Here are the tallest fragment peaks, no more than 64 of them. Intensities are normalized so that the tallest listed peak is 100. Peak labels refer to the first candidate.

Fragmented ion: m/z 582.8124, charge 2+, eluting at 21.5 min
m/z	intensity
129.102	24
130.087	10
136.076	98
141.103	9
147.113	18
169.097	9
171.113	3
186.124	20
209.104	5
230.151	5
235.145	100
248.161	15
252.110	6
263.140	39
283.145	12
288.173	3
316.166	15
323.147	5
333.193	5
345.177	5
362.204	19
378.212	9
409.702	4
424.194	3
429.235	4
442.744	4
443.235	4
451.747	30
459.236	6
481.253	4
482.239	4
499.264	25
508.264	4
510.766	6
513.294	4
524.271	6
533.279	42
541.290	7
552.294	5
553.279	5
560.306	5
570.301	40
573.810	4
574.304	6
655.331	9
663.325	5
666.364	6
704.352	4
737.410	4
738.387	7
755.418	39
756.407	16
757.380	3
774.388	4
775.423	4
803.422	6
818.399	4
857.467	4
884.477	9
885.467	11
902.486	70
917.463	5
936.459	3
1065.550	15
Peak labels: y1 (147.113), y2 (248.161), y3 (362.204), y4 (499.264), y5 (570.301), y6 (755.418), y6^2 (378.212), y7 (902.486), y7^2 (451.747), y8 (1065.550), y8^2 (533.279), b2 (263.140), b5 (666.364), b6 (803.422), b7 (917.463), b7^2 (459.236), y1-H2O (129.102), y1-NH3 (130.087), y2-H2O (230.151), y3-NH3 (345.177), y4-H2O (481.253), y4-NH3 (482.239), y5-H2O (552.294), y5-NH3 (553.279), y6-H2O (737.410), y6-NH3 (738.387), y7-H2O (884.477), y7-NH3 (885.467), y7-H2O^2 (442.744), y7-NH3^2 (443.235), y8-H2O^2 (524.271), a2 (235.145), a6 (775.423), precursor-H2O^2 (573.810), precursor-NH3^2 (574.304), AH internal (209.104), HN internal (252.110), AHN internal (323.147), FK[Carbamidomethyl] internal (333.193), AHNT internal (424.194), K[Carbamidomethyl]AHN internal (508.264), FK[Carbamidomethyl]AH internal (541.290), imm. Y (136.076)
Best hit: VYFK[Carbamidomethyl]AHNTK (0.90)
Modified residues: carbamidomethylation on K4
Elemental formula: C54H81N15O14
Theoretical neutral mass: 1163.6087 Da
Precursor error: +1.3 ppm
Intensity explained: 84%
Observed mass: 1163.610 Da
Residues whose order the peaks leave open: none

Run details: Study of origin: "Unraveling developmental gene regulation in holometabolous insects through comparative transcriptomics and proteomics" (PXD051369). Origin (species): Bombyx mori. Protease used: trypsin. Spectra from Orbitrap Exploris 480, fragmentation method HCD.